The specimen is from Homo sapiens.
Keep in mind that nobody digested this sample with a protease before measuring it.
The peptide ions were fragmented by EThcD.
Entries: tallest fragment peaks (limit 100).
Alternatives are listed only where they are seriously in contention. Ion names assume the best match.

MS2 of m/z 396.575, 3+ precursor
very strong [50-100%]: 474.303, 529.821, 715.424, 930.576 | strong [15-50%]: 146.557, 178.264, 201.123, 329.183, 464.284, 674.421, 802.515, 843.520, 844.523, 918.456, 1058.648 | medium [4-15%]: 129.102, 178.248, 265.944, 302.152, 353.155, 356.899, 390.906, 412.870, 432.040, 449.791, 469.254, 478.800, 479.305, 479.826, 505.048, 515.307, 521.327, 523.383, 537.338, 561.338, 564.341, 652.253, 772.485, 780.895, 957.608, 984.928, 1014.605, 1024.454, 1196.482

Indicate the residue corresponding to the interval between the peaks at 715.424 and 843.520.
Spacing 128.096 -> lysine (K), residue mass 128.095.

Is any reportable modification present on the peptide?
Modifications to report: none.

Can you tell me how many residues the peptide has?
It contains 10 residues.

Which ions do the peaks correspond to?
{"537.34": "y9(2+)", "515.31": "z4", "715.42": "z6", "843.52": "z7", "329.18": "b3", "474.30": "c4", "561.34": "c5", "674.42": "c6", "802.52": "c7", "930.58": "c8", "529.82": "c9(2+)", "129.10": "y1-H2O", "844.52": "z7+H", "957.61": "z8+H", "201.12": "int(SL)"}

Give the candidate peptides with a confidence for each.
NTIKSLKQQK [high]

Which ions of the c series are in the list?
c4, c5, c6, c7, c8 and c9.